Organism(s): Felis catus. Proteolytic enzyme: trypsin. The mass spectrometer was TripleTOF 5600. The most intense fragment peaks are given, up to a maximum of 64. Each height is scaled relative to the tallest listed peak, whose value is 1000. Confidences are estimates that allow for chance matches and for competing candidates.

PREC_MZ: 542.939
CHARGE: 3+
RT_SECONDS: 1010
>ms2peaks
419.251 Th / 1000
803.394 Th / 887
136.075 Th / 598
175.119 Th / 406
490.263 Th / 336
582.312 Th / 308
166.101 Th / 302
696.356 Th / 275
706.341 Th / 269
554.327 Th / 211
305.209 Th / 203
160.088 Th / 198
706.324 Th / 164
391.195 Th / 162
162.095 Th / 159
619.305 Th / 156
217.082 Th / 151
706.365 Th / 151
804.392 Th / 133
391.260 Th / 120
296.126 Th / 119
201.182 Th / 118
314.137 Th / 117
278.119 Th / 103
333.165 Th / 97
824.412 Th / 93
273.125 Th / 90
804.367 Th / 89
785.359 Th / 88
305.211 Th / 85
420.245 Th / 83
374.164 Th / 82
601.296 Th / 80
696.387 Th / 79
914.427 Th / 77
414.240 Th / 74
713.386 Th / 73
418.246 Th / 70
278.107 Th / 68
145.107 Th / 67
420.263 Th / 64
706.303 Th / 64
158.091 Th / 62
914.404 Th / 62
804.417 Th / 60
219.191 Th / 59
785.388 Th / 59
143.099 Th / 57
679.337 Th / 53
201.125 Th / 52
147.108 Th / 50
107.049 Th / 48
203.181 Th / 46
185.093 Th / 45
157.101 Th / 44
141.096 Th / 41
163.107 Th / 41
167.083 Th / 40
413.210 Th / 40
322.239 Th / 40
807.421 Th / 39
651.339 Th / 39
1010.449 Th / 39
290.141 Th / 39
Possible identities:
1. (itraq8)-NYNQPSEVTDR [99%]
Modifications: an iTRAQ 8-plex tag on the N-terminus | Explained intensity: 67% | Cleavages seen: 10 of 10 | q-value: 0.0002 | From protein: CaM kinase like vesicle associated (CAMKV, A0ABI7ZD31) | Residues: 1250-1260 | Measured neutral mass: 1625.795 Da
Identified fragments:
| m/z | ion |
|---|---|
| 175.119 | y(1) |
| 290.141 | y(2) |
| 391.195 | y(3) |
| 490.263 | y(4) |
| 619.305 | y(5) |
| 706.341 | y(6) |
| 803.394 | y(7) |
| 419.251 | b(1) |
| 582.312 | b(2) |
| 696.356 | b(3) |
| 824.412 | b(4) |
| 158.091 | y(1)-NH3 |
| 273.125 | y(2)-NH3 |
| 374.164 | y(3)-NH3 |
| 601.296 | y(5)-H2O |
| 785.388 | y(7)-H2O |
| 914.427 | y(8)-NH3 |
| 679.337 | b(3)-NH3 |
| 391.260 | a(1) |
| 554.327 | a(2) |
| 167.083 | int. PS-H2O |
| 185.093 | int. PS |
| 201.125 | int. VT |
| 217.082 | int. SE |
| 296.126 | int. PSE-H2O |
| 314.137 | int. PSE |
| 136.075 | Y immonium |
| 305.211 | whole tag |
| 804.392 | y(7) 13C |